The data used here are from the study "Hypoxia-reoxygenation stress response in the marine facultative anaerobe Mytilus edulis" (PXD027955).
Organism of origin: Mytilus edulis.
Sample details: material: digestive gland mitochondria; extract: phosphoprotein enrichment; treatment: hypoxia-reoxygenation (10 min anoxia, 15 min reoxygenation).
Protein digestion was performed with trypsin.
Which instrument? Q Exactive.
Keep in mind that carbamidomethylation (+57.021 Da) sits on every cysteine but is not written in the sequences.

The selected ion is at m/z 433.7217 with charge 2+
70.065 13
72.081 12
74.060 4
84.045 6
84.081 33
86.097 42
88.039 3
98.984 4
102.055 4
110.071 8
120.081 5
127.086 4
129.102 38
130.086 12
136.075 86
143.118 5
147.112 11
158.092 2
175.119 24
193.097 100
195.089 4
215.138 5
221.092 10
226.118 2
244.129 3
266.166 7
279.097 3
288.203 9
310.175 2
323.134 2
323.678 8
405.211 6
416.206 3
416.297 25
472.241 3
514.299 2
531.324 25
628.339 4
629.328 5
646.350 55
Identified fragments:
a2	193.097
Y immonium	136.075
y5	646.350
L/I immonium	86.097
K-17 immonium	84.081
y4	531.324
y3	416.297
y1	175.119
b2	221.092
y2	288.203
y5^2+	323.678
y4^2+	266.166
y6^2+	405.211
y5-17	629.328
y5-18	628.339
internal YD	279.097
internal DDKI	472.241
D immonium	88.039
internal DK	244.129
y4-17	514.299
y1-17	158.092
Potential peptides:
1) GYDDKIR 0.99
Error: -0.6 ppm
Share of listed intensity explained: 76%
Backbone bonds with an ion: 6 of 6
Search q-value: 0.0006
Taxon: Mytilus edulis